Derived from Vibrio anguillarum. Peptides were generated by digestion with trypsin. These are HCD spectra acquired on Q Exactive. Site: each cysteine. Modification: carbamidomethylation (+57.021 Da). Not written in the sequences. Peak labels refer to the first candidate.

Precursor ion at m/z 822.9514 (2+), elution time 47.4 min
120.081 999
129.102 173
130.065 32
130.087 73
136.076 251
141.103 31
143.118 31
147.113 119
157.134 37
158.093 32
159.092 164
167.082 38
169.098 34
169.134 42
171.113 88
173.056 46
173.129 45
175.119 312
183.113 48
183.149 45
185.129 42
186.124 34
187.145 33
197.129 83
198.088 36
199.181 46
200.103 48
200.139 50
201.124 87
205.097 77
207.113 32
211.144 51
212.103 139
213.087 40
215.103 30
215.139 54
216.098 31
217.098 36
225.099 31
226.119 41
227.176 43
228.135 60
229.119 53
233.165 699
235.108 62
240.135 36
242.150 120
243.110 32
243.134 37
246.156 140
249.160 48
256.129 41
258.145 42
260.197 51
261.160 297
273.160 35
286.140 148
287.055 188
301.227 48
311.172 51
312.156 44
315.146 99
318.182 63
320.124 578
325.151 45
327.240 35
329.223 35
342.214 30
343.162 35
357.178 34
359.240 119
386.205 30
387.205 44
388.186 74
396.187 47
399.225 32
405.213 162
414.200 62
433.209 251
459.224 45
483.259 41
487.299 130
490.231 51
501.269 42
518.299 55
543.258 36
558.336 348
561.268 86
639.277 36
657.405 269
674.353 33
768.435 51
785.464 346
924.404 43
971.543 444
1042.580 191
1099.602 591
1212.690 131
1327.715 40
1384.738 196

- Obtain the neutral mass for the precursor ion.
  M = (m/z − 1.00728) × 2 = 1643.888 Da.

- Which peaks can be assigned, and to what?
  120.081 = imm(F), 233.165 = a2, 1099.602 = y10, 320.124 = int(FGD), 971.543 = y8, 558.336 = y5, 785.464 = y7, 175.119 = y1, 261.160 = b2, 657.405 = y6, 433.209 = b4, 1384.738 = y13, 1042.580 = y9, 159.092 = imm(W), 405.213 = a4, 286.140 = int(GDL), 246.156 = y2, 1212.690 = y11, 487.299 = y4, 242.150 = int(QL), 359.240 = y3, 315.146 = int(WQ), 171.113 = int(LG), 201.124 = int(DL-CO), 205.097 = int(FG), 318.182 = b3, 228.135 = int(QV), 229.119 = int(DL), 768.435 = y7-NH3, 200.139 = int(QV-CO), 200.103 = int(AQ), 173.056 = int(GD), 185.129 = int(LA), 1327.715 = y12, 157.134 = int(LA-CO), 343.162 = int(GDLG), 357.178 = int(DLGA), 674.353 = b7, 158.093 = y1-NH3, 143.118 = int(LG-CO), 342.214 = y3-NH3

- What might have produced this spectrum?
  IFGDLGAWQVAQLAR (99%)

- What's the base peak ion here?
  That's imm(F) at m/z 120.081, in other words the immonium ion of phenylalanine.

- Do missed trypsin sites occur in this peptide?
  Zero.